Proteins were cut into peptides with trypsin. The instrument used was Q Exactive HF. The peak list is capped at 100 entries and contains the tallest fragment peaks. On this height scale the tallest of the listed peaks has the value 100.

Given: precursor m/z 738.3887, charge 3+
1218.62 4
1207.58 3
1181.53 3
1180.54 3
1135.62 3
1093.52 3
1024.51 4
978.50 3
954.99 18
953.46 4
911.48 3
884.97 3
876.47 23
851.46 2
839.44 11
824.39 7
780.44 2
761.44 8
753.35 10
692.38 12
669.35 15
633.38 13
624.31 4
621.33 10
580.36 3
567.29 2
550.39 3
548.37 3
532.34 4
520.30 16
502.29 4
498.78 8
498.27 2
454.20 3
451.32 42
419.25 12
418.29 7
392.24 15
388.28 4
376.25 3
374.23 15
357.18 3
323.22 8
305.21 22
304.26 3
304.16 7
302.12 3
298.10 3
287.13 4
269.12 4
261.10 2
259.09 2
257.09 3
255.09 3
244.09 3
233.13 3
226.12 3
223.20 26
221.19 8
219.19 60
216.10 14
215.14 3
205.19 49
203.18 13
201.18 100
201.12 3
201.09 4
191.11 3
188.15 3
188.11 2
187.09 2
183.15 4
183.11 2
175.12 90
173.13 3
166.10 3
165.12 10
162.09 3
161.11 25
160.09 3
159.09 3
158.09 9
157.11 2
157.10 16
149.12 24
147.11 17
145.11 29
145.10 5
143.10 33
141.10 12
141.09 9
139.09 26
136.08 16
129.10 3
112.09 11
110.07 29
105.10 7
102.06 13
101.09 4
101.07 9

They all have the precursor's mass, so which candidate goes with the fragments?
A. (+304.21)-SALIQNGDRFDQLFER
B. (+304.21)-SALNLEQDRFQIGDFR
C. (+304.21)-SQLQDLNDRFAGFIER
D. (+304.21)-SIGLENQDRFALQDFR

Option C. How many b and y ions does each candidate match? 6 for A, 4 for B, 14 for C and 3 for D.

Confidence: 0.99
Labelled peaks:
- 101.07: imm Q
- 102.06: imm E
- 112.09: imm R-NH3
- 157.11: y1-H2O
- 158.09: y1-NH3
- 175.12: y1
- 287.13: y2-NH3
- 304.16: y2
- 305.21: tag ion
- 357.18: internal LQD
- 392.24: b1
- 498.27: y8²⁺
- 502.29: b2-H2O
- 520.30: b2
- 621.33: y5
- 633.38: b3
- 669.35: y11²⁺
- 692.38: y6
- 761.44: b4
- 839.44: y7
- 876.47: b5
- 911.48: y15²⁺
- 978.50: y8-NH3
- 1207.58: y10-NH3
- 1218.62: b8